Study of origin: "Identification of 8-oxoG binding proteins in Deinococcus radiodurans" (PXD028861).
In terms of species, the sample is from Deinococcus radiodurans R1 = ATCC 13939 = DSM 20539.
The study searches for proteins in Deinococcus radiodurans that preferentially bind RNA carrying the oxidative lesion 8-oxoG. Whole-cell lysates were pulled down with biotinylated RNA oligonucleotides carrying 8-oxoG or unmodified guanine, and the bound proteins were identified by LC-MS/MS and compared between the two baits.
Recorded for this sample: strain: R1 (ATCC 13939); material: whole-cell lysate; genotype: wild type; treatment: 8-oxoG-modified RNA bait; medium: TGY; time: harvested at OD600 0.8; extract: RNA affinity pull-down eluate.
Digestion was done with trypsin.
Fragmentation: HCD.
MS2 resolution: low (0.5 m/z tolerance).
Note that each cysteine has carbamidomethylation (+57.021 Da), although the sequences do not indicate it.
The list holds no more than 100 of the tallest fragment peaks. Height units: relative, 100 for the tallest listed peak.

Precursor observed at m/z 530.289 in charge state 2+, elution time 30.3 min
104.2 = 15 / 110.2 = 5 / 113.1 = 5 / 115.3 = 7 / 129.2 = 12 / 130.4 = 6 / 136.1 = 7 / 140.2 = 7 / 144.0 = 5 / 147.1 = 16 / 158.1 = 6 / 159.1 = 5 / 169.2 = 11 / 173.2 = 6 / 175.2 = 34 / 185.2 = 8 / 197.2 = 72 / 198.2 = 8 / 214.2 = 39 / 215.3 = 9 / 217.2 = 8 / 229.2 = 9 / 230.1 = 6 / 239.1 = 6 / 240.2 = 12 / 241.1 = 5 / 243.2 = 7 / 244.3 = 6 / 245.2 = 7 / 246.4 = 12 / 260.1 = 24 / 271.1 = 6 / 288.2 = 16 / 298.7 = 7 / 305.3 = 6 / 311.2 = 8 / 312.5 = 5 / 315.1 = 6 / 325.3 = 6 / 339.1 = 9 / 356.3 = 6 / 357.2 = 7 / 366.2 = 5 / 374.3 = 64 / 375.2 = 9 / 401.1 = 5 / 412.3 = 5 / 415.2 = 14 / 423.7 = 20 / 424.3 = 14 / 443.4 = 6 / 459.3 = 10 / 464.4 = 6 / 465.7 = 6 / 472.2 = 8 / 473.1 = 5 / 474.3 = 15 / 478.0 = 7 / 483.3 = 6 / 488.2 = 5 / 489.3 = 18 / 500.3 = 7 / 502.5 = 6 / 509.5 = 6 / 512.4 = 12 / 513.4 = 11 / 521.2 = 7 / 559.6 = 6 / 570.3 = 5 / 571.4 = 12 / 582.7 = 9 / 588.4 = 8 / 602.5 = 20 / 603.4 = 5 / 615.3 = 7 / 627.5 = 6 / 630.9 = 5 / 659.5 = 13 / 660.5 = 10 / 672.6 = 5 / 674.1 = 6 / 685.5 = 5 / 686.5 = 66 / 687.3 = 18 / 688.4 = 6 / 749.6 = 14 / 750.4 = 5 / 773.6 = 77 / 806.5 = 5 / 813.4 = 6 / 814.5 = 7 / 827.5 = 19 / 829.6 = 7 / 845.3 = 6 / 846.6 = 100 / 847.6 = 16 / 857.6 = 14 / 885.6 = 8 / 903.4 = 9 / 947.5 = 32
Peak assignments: [(175.2, "y1"), (246.4, "y2"), (374.3, "y3"), (489.3, "y4"), (602.5, "y5"), (749.6, "y6"), (846.6, "y7"), (214.2, "b2"), (311.2, "b3"), (571.4, "b5"), (686.5, "b6"), (814.5, "b7"), (885.6, "b8"), (229.2, "y2-17"), (356.3, "y3-18"), (829.6, "y7-17"), (197.2, "b2-17"), (857.6, "a8"), (375.2, "y3 13C"), (603.4, "y5 13C"), (687.3, "b6 13C"), (847.6, "y7 13C")]
Proposed peptides: {"GRPFIDQAR": 0.99}
Theoretical neutral mass: 1058.5621 Da
Explained intensity: 44%
Bonds covered: 7 of 8
Taxon: Deinococcus radiodurans
Measured neutral mass: 1058.563 Da